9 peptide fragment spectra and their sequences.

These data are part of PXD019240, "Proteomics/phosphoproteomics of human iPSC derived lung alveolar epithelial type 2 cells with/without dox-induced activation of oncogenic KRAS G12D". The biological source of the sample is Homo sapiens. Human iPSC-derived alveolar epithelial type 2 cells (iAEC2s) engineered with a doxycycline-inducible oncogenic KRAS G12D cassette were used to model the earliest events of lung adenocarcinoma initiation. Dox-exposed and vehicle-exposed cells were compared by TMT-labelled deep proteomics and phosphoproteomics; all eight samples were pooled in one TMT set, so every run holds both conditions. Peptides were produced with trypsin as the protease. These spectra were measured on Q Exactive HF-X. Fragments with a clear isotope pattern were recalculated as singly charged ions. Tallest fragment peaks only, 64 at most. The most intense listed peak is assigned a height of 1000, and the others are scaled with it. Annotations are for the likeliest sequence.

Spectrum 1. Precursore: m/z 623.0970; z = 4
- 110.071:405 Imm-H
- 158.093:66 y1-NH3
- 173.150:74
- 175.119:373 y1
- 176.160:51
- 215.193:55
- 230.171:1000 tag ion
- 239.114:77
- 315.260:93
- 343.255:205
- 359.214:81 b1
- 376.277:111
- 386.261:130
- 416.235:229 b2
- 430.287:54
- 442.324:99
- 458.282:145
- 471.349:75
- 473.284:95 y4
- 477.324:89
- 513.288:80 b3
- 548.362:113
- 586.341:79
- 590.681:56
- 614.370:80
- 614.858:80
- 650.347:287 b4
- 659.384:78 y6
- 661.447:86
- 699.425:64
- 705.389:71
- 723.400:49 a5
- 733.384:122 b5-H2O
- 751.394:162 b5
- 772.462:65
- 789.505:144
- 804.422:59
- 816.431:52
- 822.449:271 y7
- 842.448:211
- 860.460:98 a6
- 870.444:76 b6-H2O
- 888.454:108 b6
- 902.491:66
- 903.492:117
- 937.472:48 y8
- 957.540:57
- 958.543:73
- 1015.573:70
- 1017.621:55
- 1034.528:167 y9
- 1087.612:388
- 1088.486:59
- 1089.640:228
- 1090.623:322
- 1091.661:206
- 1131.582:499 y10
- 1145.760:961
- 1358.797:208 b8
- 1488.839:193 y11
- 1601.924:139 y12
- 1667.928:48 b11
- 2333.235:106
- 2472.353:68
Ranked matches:
1) (tmt)-EGPHTHLK(tmt)PPDYSVAVQR - confident, 99%
Modifications: a TMT 6/10/11-plex tag on the N-terminus and a TMT 6/10/11-plex tag on K8 | Formula: C106[13C]8H179N29[15N]2O31 | Error: -0.1 ppm | Protein: Rap guanine nucleotide exchange factor 6 (RAPGEF6, Q8TEU7)

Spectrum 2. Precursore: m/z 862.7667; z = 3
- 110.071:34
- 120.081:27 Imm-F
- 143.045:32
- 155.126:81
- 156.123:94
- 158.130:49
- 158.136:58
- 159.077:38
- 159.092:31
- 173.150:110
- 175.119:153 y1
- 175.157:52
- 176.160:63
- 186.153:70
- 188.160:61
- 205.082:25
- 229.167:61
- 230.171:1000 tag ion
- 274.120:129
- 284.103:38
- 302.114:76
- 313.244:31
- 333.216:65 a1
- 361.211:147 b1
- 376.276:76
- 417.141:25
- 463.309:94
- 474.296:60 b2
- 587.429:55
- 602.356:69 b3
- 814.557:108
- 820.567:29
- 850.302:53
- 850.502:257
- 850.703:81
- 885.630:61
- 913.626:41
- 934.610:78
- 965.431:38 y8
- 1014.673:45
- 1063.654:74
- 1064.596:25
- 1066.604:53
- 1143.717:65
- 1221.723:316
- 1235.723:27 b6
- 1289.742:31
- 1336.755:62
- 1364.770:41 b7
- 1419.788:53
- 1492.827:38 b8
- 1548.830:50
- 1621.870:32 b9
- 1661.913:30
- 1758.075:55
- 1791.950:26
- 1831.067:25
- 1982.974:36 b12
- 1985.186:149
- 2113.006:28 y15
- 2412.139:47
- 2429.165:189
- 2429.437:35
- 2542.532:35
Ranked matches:
1) (tmt)-MIQFEK(tmt)EQESC(cam)NMANIR - confident, 99%
Modifications: a TMT 6/10/11-plex tag on the N-terminus, a TMT 6/10/11-plex tag on K6 and carbamidomethylation on C11 | Formula: C103[13C]8H182N28[15N]2O34S3 | Error: -0.9 ppm | Protein: U3 small nucleolar RNA-associated protein 6 homolog (UTP6, Q9NYH9)

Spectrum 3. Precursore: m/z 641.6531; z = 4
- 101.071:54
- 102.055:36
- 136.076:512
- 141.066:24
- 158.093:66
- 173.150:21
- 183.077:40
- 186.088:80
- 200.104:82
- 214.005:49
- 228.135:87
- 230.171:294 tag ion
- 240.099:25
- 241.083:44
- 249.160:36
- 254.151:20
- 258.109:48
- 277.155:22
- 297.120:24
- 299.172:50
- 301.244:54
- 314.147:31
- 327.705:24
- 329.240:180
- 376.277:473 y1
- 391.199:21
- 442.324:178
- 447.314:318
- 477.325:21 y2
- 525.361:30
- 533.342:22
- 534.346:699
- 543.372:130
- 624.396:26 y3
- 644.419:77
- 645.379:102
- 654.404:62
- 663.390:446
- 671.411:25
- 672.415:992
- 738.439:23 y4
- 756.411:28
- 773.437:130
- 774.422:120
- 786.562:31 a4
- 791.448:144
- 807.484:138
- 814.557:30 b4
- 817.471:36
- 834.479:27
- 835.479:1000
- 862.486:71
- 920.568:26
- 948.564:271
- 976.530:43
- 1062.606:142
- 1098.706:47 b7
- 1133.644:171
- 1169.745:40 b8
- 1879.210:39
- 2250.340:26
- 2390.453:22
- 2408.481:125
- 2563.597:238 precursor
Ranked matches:
1) (tmt)-GK(tmt)GILGNAIK(tmt)WNFTK(tmt) - fairly confident, 90%
Modifications: a TMT 6/10/11-plex tag on the N-terminus, a TMT 6/10/11-plex tag on K2, a TMT 6/10/11-plex tag on K10 and a TMT 6/10/11-plex tag on K15 | Formula: C109[13C]16H203N25[15N]4O27 | Error: +0.5 ppm | Protein: Phospholipid hydroperoxide glutathione peroxidase GPX4 (GPX4, P36969)

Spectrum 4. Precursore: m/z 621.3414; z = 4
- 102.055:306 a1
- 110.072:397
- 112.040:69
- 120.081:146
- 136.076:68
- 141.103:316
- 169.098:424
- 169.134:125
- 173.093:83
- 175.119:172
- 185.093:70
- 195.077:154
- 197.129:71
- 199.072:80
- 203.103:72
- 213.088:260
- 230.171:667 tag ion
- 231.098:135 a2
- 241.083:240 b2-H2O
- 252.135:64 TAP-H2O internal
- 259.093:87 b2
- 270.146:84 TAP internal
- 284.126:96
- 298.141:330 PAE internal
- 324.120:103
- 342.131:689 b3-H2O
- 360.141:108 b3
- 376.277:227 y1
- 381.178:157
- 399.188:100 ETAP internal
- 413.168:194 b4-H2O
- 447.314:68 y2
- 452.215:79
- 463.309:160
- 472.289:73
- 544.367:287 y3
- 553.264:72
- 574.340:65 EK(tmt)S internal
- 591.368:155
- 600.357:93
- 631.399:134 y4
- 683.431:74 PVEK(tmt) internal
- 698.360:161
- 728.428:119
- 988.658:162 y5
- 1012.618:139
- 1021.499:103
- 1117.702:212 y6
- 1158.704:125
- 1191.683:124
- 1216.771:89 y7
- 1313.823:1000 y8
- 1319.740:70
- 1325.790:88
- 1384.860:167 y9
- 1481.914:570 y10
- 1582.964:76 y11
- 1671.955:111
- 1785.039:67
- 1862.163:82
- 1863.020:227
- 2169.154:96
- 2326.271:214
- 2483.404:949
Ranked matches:
1) (ac)-SETAPAETATPAPVEK(tmt)SPAK(tmt) - confident, 99%
Modifications: acetylation on the N-terminus, a TMT 6/10/11-plex tag on K16 and a TMT 6/10/11-plex tag on K20 | Formula: C103[13C]8H182N24[15N]2O37 | Error: -0.1 ppm | Protein: Histone H1.5 (H1-5, P16401)

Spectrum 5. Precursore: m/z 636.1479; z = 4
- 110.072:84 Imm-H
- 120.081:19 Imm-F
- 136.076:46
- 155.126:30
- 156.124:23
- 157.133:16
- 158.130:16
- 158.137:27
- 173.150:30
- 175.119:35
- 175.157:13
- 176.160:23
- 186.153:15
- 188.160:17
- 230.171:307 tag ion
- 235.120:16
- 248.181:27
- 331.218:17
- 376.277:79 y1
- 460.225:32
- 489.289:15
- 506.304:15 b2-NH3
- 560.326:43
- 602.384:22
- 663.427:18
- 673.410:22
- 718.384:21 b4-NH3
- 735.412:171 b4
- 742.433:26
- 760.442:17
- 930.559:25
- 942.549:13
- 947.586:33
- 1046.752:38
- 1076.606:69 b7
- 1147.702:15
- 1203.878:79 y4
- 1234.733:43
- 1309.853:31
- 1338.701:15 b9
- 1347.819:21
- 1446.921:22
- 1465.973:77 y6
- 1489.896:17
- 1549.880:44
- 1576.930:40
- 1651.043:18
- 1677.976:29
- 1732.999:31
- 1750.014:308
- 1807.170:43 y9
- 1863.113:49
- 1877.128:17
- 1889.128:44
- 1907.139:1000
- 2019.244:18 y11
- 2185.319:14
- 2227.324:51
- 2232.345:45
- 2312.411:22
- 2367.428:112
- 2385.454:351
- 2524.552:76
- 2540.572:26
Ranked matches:
1) (tmt)-HRPDLIDFDK(tmt)LK(tmt)K(tmt) - fairly confident, 90%
Modifications: a TMT 6/10/11-plex tag on the N-terminus, a TMT 6/10/11-plex tag on K10, a TMT 6/10/11-plex tag on K12 and a TMT 6/10/11-plex tag on K13 | Formula: C106[13C]16H201N25[15N]4O28 | Error: +0.4 ppm | Protein: Spectrin beta chain, non-erythrocytic 1 (SPTBN1, Q01082)

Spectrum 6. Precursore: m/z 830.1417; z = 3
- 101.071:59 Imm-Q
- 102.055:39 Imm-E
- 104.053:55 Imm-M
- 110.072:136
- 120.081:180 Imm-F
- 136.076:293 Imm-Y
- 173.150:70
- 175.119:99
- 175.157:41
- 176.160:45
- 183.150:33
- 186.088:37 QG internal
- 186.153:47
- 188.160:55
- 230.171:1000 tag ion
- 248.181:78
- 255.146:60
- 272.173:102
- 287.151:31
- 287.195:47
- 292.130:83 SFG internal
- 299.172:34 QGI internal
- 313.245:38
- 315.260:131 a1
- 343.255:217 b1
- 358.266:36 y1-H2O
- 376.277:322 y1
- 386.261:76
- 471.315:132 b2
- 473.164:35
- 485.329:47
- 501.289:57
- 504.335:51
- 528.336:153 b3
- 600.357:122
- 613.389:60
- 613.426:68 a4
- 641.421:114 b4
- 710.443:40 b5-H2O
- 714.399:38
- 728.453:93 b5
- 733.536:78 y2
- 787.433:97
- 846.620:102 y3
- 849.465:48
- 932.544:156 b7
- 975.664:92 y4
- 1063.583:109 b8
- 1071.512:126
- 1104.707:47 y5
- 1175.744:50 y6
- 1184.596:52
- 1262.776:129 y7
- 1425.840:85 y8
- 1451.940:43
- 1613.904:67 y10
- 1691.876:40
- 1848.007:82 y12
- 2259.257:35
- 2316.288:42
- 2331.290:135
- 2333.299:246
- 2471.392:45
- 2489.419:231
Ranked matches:
1) (tmt)-LQGISFGMYSAEELK(tmt)K(tmt) - confident, 99%
Modifications: a TMT 6/10/11-plex tag on the N-terminus, a TMT 6/10/11-plex tag on K15 and a TMT 6/10/11-plex tag on K16 | Formula: C105[13C]12H189N22[15N]3O31S | Error: +0.7 ppm | Protein: DNA-directed RNA polymerase I subunit RPA1 (POLR1A, O95602)

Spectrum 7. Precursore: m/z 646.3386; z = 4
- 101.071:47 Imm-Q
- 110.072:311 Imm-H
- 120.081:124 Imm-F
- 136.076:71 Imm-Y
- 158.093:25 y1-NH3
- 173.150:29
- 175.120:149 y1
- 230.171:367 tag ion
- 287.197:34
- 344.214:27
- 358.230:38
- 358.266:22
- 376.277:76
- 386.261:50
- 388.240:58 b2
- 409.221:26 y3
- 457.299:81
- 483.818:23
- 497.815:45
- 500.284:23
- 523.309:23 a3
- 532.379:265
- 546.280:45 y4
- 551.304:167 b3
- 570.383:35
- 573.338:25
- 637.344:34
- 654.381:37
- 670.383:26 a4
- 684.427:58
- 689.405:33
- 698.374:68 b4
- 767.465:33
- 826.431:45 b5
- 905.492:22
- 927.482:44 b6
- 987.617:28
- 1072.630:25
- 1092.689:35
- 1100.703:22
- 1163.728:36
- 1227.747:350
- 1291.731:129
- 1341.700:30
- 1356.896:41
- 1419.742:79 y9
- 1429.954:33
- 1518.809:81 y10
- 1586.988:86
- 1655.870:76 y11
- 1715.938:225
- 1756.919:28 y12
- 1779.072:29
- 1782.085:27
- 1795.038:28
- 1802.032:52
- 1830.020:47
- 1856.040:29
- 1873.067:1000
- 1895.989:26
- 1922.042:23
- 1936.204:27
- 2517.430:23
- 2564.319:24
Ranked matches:
1) (tmt)-SAYFQTHVK(tmt)ENC(cam)LHYAR - confident, 99%
Modifications: a TMT 6/10/11-plex tag on the N-terminus, a TMT 6/10/11-plex tag on K9 and carbamidomethylation on C12 | Formula: C110[13C]8H178N30[15N]2O31S | Error: -0.5 ppm | Protein: Zinc finger protein 592 (ZNF592, Q92610)

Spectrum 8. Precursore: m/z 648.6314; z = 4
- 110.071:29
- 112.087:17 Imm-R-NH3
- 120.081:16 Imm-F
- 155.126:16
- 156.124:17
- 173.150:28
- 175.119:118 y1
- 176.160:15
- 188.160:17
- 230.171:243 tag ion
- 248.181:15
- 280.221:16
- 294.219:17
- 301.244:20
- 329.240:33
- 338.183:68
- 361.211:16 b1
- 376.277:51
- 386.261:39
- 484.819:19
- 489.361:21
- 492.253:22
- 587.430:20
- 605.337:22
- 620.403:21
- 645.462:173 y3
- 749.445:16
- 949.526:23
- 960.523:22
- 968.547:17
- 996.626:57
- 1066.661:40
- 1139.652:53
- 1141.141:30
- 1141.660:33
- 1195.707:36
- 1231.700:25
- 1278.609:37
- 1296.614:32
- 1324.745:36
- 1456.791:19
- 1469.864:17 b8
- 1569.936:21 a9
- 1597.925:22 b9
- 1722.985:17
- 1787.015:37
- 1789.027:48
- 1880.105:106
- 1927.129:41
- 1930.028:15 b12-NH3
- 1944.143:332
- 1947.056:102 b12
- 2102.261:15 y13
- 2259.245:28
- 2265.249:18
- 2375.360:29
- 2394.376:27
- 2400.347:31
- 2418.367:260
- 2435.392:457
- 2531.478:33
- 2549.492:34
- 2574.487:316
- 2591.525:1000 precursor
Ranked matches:
1) (tmt)-MERPK(tmt)IQQQFSDLK(tmt)R - fairly confident, 90%
Modifications: a TMT 6/10/11-plex tag on the N-terminus, a TMT 6/10/11-plex tag on K5 and a TMT 6/10/11-plex tag on K14 | Formula: C106[13C]12H198N29[15N]3O30S | Error: -0.8 ppm | Protein: Pre-mRNA-processing factor 6 (PRPF6, O94906)

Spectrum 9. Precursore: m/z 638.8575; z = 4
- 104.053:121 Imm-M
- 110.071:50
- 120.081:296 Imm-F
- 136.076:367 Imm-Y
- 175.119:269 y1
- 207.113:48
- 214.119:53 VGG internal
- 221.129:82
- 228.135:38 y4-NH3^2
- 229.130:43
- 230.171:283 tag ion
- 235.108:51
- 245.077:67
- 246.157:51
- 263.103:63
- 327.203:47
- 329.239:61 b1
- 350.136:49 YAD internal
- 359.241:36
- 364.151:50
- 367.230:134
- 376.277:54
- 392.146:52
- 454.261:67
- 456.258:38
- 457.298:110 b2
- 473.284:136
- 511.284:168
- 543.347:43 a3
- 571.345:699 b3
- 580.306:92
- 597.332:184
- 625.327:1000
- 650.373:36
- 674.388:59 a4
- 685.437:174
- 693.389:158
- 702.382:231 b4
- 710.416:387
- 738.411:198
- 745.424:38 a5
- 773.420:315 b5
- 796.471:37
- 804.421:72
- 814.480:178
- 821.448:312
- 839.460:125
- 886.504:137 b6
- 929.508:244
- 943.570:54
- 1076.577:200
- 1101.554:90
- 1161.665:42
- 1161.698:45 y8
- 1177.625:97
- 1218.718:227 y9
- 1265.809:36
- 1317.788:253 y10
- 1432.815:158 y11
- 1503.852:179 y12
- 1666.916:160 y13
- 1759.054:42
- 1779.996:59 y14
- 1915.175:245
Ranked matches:
1) (tmt)-VQNMALYADVGGK(tmt)QFPVTR - confident, 99%
Modifications: a TMT 6/10/11-plex tag on the N-terminus and a TMT 6/10/11-plex tag on K13 | Formula: C109[13C]8H188N28[15N]2O31S | Error: +0.9 ppm | Protein: Translocon-associated protein subunit delta (SSR4, P51571)